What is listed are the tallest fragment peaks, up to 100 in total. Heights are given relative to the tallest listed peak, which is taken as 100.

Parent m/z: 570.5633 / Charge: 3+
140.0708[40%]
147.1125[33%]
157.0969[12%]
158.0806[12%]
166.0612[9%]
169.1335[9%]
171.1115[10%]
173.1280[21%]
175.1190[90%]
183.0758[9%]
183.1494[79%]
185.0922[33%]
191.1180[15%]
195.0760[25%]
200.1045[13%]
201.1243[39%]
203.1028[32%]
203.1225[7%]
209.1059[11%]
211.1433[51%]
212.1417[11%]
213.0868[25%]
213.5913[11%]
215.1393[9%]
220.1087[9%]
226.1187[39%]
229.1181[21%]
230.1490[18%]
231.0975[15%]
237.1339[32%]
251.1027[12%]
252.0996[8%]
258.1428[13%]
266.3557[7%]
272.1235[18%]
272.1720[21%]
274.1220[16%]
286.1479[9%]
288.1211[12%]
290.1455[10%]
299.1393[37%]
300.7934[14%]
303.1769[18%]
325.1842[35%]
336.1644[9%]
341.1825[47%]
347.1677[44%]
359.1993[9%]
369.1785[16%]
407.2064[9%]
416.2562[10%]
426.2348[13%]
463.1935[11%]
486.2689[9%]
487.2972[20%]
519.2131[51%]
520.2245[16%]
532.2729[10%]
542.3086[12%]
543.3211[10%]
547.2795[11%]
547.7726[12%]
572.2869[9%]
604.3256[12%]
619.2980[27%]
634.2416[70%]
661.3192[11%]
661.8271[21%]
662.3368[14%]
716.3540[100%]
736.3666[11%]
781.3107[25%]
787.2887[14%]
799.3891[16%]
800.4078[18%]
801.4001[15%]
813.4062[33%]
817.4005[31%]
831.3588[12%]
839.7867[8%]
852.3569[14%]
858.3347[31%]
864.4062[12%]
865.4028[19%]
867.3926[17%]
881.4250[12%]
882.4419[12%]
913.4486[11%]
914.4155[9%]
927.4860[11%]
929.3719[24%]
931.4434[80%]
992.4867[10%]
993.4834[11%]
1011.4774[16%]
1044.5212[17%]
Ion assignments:
- 175.12: y1 +R
- 290.15: y2 +D
- 347.17: y3 +G
- 519.21: y5 +GD
- 634.24: y6 +D
- 781.31: y7 +F
- 852.36: y8 +A
- 858.33: b8
- 929.37: b9 +A
- 251.10: y5-H2O++
Interpretation: SGEH[Carbamidomethyl]DFGAAFDGDGDR
Assignment confidence: uncertain
Could also be: [Carbamidomethyl]-SGEHDFGAAFDGDGDR (outside chance)
Observed mass: 1708.668 Da

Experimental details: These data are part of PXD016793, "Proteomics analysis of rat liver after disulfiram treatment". The biological source of the sample is Rattus norvegicus. Conditions of this sample: strain: Sprague-Dawley; material: liver; treatment: none (standard diet alone); dose: 0 mg/kg body weight; medium: standard diet; time: 12 weeks. The proteins were cleaved with trypsin. Mass spectrometer: Q Exactive. Fragmentation method: HCD.